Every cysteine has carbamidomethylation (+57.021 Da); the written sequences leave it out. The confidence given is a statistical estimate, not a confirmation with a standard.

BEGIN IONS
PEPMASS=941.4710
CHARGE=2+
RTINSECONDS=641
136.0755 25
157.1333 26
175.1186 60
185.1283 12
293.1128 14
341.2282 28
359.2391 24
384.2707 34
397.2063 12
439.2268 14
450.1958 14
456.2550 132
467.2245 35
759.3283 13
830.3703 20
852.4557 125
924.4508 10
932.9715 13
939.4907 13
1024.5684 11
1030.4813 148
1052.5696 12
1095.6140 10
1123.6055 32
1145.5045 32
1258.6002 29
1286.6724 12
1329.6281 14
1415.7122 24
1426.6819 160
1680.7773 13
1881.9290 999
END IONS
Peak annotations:
- 175.1186: y1 +R
- 467.2245: y3 +YE
- 759.3283: y5 +YE
- 830.3703: y6 +A
- 1030.4813: y8 +SL
- 1145.5045: y9 +D
- 1258.6002: y10 +L
- 1329.6281: y11 +A
- 1426.6819: y12 +P
- 185.1283: b2 +AL
- 341.2282: b3 +R
- 456.2550: b4 +D
- 852.4557: b8
- 939.4907: b9 +S
- 1052.5696: b10 +L
- 1123.6055: b11 +A
- 1286.6724: b12 +Y
- 1415.7122: b13 +E
- 450.1958: y3-NH3
- 1680.7773: y14-NH3
- 439.2268: b4-NH3
- 157.1333: a2
- 1095.6140: a11
- 1881.9290: parent
- 293.1128: internal YE
- 397.2063: internal DPAL
- 136.0755: Y immonium
Possible sequences:
1) ALRDPALDSLAYEYER, probability 0.99
Modifications: none
Formula: C83H128N22O28
Calculated mass: 1880.9268 Da
Precursor error: +0.3 ppm
Matched intensity: 96%
Backbone bonds with an ion: 13 of 15
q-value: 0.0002
Order taken from the database: A1-L2, Y14-E15

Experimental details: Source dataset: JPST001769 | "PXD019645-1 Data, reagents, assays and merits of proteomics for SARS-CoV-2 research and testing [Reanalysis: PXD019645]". Protease: trypsin. Measurements were performed with Orbitrap Fusion Lumos as the instrument.